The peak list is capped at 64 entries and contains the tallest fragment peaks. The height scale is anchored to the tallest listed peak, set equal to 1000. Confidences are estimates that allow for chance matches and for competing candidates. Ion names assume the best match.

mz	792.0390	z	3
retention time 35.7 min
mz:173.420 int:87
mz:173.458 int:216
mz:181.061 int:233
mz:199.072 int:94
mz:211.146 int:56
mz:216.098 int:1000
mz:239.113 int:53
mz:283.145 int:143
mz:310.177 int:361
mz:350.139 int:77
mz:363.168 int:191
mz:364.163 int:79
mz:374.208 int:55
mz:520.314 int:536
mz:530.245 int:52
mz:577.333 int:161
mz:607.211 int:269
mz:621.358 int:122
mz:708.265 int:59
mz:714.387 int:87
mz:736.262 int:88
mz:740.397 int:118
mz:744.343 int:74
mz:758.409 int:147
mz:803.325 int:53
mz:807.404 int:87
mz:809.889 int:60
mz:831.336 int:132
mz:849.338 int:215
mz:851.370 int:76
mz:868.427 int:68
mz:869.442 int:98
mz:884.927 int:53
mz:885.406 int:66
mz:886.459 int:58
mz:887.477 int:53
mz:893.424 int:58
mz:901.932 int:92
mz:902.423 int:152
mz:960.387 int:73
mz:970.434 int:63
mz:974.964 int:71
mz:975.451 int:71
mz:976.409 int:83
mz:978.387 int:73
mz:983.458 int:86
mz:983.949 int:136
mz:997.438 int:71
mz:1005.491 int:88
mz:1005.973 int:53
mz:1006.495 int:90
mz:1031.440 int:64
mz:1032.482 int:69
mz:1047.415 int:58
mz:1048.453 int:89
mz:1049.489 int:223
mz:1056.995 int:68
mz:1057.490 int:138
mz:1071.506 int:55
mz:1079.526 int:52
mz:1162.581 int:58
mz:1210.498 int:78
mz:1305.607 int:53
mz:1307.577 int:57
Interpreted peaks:
216.098	b(2)
520.314	y(4)
310.177	y(2)
849.338	b(7)
363.168	b(3)
758.409	y(6)
831.336	b(7)-18
621.358	y(5)
740.397	y(6)-18
869.442	y(7)-17
199.072	b(2)-17
736.262	b(6)
976.409	b(16)(2+)
960.387	b(8)-18
978.387	b(8)
1307.577	b(11)-18
211.146	internal PL
374.208	internal PLY
1071.506	y(17)-17(2+)
239.113	internal HT
Proposed peptide: SQFYGEIEAYLYQHTPLYK plus an aluminium ion in place of three protons (+23.958 Da), site not determined
Estimated confidence: 0.90
Other contenders: -
From protein: Major outer membrane protein (HMPREF0397_1003, D5RCR8)
Position in protein: 261-279
Organism: Fusobacterium nucleatum

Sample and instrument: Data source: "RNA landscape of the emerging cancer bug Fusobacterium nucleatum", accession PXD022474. Sample: Fusobacterium nucleatum subsp. nucleatum ATCC 23726. Sample details: strain: ATCC 23726. The digesting enzyme was trypsin. Note that the data were acquired on Orbitrap Fusion with HCD fragmentation.